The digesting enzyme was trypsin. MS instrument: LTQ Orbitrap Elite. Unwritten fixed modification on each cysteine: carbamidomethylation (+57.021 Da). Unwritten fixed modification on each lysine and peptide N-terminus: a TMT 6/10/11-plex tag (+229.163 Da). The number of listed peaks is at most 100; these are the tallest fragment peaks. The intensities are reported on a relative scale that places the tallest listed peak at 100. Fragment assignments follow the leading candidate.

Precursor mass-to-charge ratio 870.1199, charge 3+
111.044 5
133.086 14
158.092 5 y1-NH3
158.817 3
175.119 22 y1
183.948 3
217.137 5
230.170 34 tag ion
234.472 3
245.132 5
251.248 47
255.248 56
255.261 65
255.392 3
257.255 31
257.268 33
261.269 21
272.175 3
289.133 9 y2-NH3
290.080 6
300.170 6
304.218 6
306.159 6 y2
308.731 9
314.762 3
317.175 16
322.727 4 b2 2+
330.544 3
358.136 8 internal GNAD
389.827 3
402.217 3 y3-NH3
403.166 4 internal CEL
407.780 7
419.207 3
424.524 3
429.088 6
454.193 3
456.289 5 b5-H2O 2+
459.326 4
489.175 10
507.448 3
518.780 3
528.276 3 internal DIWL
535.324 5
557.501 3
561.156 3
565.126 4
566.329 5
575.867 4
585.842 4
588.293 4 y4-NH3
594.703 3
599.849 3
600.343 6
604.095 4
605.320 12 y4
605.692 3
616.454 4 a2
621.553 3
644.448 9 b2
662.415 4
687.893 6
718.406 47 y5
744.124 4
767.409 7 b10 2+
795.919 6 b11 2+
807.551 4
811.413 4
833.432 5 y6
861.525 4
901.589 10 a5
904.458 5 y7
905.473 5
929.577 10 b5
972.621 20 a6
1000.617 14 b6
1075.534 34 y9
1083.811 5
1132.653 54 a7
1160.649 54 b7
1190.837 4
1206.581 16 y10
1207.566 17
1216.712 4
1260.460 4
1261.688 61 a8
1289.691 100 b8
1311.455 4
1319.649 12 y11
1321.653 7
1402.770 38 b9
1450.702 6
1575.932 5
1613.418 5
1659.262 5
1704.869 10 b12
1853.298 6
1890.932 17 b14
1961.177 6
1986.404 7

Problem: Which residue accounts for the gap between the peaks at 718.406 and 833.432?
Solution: Spacing 115.026 -> aspartate (D), residue mass 115.027.

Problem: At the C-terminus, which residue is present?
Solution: R, arginine.

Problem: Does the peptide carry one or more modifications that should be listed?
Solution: No modifications to list.

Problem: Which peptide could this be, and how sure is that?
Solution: GKPTSACELMGNADIWLMR
Conf.: confident
Competing matches: none in contention

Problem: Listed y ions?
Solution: y1, y2, y4, y5, y6, y7, y9, y10 and y11.

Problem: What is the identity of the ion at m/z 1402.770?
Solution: The peak at m/z 1402.770 comes from b9, that is, the first 9 residues (GKPTSACEL), charge 1+.

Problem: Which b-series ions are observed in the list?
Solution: b2, b5, b6, b7, b8, b9, b10, b11, b12 and b14.

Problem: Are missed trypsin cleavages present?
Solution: It has none.